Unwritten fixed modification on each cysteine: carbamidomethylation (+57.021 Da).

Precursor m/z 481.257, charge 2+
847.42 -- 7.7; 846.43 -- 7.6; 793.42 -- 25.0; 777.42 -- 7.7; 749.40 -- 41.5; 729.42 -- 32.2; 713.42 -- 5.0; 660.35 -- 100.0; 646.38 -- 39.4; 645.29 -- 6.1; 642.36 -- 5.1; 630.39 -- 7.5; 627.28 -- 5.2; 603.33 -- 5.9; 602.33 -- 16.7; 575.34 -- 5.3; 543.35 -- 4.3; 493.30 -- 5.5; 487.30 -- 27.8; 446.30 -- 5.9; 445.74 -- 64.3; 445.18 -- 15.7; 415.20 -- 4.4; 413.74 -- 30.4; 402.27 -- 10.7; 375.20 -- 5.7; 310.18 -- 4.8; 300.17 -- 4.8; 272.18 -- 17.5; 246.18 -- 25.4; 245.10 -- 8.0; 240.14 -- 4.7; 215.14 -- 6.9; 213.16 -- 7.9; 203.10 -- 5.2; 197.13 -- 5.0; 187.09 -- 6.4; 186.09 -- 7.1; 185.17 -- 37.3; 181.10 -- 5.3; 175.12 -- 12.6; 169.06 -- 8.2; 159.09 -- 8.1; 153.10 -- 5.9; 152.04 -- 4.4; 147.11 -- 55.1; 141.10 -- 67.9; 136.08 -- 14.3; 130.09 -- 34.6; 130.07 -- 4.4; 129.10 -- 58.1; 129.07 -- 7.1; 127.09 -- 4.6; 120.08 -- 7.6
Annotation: 147.11 -> y1 +K, 246.18 -> y2 +V, 446.30 -> y4 +SL, 575.34 -> y5 +E, 646.38 -> y6 +A, 793.42 -> y7 +M[Oxidation], 445.74 -> y8(2+) +P, 129.10 -> y1-H2O, 130.09 -> y1-NH3, 215.14 -> y4-NH3(2+), 729.42 -> y7-CH4SO, 413.74 -> y8-CH4SO(2+), 141.10 -> a2, 445.18 -> PM[Oxidation]AE internal, 645.29 -> PM[Oxidation]AESL internal
Suggested sequence: APM[Oxidation]AESLVK [99%]
Molecular formula: C41H72N10O14S | Calculated monoisotopic mass: 960.4950 Da | Matched intensity: 51% | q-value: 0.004

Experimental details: The sample comes from Arabidopsis thaliana. Sample conditions: strain: Col-0; genotype: wild type; material: seedlings (cotyledons); treatment: none (no lincomycin); time: 6 days after sowing; extract: soluble protein fraction. Proteins were cut into peptides with trypsin. For these measurements the instrument was Q Exactive.